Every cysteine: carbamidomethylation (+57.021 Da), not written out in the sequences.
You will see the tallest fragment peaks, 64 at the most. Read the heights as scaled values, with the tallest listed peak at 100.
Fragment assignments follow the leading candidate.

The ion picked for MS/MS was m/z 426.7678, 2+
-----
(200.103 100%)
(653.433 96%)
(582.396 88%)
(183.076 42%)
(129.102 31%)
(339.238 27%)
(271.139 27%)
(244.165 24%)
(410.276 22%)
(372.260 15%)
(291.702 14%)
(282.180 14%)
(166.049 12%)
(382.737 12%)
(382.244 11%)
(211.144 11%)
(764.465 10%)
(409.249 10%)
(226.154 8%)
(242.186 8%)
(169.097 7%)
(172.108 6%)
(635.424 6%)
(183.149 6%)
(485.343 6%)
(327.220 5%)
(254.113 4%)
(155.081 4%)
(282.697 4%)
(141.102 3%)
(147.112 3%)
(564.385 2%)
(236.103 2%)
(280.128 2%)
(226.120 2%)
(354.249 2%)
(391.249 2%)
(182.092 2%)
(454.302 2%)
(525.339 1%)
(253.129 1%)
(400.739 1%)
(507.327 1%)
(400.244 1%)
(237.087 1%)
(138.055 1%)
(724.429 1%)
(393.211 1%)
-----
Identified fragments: 200.103: b2, 653.433: y6, 582.396: y5, 183.076: b2-NH3, 129.102: y1-H2O, 339.238: int(PLK), 271.139: b3, 244.165: y2, 410.276: int(APLK), 372.260: y3, 291.702: y5++, 282.180: int(APL), 382.737: y7-NH3++, 211.144: int(PL), 764.465: y7-NH3, 226.154: y2-H2O, 242.186: int(LK), 169.097: int(AP), 172.108: a2, 183.149: int(PL-CO), 485.343: y4, 327.220: y6++, 254.113: b3-NH3, 141.102: int(AP-CO), 147.112: y1, 354.249: y3-H2O, 391.249: y7++, 182.092: b2-H2O, 253.129: b3-H2O
Leading candidate: AQAPLKPK (prob. 0.99)
Modified residues: none | Theoretical neutral mass: 851.5229 Da | Explained intensity: 90% | Backbone bonds with an ion: 7 of 7 | Source protein: Metastasis-associated protein MTA2 (MTA2, O94776) | Precursor neutral mass: 851.521 Da | Residues the ladder does not order: none

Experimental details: Sample: Homo sapiens. The experiment used HCD for fragmentation.